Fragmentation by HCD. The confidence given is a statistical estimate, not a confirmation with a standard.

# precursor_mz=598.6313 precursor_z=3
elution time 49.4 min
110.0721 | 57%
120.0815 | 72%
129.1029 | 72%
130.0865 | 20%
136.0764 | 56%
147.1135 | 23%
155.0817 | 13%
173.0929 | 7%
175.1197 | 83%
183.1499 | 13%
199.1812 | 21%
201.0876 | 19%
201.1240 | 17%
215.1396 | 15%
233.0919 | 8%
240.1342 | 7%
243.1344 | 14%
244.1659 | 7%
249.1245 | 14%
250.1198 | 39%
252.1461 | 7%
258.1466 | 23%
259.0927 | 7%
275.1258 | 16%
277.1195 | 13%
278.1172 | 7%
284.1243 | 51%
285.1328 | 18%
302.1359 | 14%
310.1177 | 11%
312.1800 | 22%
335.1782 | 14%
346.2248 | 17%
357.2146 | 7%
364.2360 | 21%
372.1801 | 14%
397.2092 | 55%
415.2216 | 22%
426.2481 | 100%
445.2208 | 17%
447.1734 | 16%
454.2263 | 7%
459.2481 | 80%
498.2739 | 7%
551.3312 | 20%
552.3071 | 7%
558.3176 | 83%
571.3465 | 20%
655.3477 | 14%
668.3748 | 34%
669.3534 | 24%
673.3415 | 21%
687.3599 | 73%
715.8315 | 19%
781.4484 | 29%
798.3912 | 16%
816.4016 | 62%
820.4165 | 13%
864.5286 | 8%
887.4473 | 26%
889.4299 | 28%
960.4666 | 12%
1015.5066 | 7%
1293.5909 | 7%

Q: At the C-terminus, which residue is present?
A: R = arginine.

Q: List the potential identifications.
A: LLHHGDFSAEEVFHR
Match probability: 99%

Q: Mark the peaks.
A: 110.0721 H immonium; 120.0815 F immonium; 173.0929 internal AE-CO; 175.1197 y1; 199.1812 a2; 201.0876 internal AE; 259.0927 internal EE; 275.1258 internal HH; 310.1177 internal HGD; 312.1800 y2; 335.1782 y5-H2O++; 346.2248 b3-H2O; 364.2360 b3; 445.2208 b8-H2O++; 447.1734 internal HHGD; 454.2263 b8++; 459.2481 y3; 558.3176 b5; 669.3534 y5-H2O; 673.3415 b6; 687.3599 y5; 715.8315 y12++; 798.3912 y6-H2O; 816.4016 y6; 820.4165 b7; 887.4473 y7; 889.4299 b8-H2O; 960.4666 b9-H2O; 1293.5909 y11

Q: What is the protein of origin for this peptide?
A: Transmembrane protein 43 (TMEM43, Q9BTV4), residues 285 to 299.

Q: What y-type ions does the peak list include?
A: y1, y2, y3, y5, y6, y7, y11 and y12.

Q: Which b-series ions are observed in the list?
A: b3, b5, b6, b7 and b8.